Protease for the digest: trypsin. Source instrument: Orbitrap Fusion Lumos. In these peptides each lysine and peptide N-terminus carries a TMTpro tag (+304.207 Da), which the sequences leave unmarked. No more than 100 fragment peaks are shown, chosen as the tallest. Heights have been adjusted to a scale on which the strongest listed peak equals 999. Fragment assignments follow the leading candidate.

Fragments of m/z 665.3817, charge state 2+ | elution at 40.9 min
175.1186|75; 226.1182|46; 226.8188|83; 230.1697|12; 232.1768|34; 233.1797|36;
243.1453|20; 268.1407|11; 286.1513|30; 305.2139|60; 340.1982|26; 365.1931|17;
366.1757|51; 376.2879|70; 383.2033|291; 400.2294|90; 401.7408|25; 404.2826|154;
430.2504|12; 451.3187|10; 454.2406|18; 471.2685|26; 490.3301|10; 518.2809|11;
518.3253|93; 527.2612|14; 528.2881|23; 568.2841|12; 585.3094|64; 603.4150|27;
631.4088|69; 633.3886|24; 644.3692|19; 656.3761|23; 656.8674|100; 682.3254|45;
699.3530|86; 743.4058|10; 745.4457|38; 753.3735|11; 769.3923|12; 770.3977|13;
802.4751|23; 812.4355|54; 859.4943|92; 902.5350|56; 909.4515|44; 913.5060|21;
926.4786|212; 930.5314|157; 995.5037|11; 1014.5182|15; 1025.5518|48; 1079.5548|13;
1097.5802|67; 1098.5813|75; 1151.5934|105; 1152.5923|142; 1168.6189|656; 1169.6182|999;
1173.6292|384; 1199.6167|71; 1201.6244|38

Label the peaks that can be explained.
y(1)+	175.1186
y(3)+	400.2294
y(4)+	471.2685
y(5)+	528.2881
y(6)+	585.3094
y(7)+	699.3530
y(8)+	812.4355
y(9)+	926.4786
b(1)+	404.2826
b(2)+	518.3253
b(3)+	631.4088
b(4)+	745.4457
b(5)+	802.4751
b(6)+	859.4943
b(7)+	930.5314
y(2)-NH3+	286.1513
y(3)-NH3+	383.2033
y(4)-NH3+	454.2406
y(6)-NH3+	568.2841
y(7)-NH3+	682.3254
y(9)-NH3+	909.4515
b(7)-NH3+	913.5060
a(1)+	376.2879
a(2)+	490.3301
a(3)+	603.4150
a(7)+	902.5350
parent-H2O++	656.3761
parent-NH3++	656.8674
GAP internal	226.1182
tag ion	305.2139

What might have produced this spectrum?
1. VNINGGAPQR	confident

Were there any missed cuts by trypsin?
No.

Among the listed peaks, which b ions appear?
b1, b2, b3, b4, b5, b6 and b7.

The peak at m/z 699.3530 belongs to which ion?
Ion y(7)+ is the peak at m/z 699.3530: the last 7 residues (NGGAPQR), charge 1+.